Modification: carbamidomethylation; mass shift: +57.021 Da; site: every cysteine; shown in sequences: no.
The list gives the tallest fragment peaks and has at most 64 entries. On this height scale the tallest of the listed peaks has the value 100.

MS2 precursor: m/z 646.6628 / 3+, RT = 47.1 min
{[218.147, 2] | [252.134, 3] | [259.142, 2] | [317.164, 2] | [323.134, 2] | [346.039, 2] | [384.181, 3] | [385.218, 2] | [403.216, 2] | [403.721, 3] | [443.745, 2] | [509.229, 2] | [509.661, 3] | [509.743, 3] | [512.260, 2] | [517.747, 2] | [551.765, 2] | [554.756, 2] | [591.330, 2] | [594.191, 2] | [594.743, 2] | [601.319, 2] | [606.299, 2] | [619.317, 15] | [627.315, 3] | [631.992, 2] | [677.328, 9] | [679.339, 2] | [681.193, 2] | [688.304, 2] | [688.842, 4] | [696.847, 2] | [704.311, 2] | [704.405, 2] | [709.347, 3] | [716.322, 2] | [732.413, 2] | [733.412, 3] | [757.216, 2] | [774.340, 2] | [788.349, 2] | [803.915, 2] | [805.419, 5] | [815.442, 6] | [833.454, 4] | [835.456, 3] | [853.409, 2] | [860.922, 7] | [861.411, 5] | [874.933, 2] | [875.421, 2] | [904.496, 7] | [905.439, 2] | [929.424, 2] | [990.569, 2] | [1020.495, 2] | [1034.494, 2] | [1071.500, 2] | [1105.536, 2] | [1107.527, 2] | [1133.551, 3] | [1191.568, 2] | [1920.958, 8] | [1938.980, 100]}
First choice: RVEFSITANDKMVNDAK
Confidence: 0.99
Alternatives: none
Mods: none; Formula: C82H136N24O28S; Error: -0.6 ppm; Share of listed intensity explained: 28%; Backbone bonds with an ion: 9 of 16; Order not shown by the fragments: R1-E3, F4-S5, N9-D10, V13-D15, A16-K17
Fragment ions: 218.147 -> y2, 677.328 -> y6, 805.419 -> y7, 403.216 -> y7++, 1034.494 -> y9, 517.747 -> y9++, 1105.536 -> y10, 385.218 -> b3, 619.317 -> b5, 732.413 -> b6, 833.454 -> b7, 904.496 -> b8, 1133.551 -> b10, 696.847 -> b12++, 860.922 -> b15++, 509.229 -> y9-NH3++, 601.319 -> b5-H2O, 815.442 -> b7-H2O, 443.745 -> b8-H2O++, 704.405 -> a6

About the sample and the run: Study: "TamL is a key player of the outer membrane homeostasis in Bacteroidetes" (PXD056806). Organism of origin: Flavobacterium johnsoniae. The sample: medium: CYE medium. Proteins were proteolysed with trypsin. The instrument used was timsTOF Pro.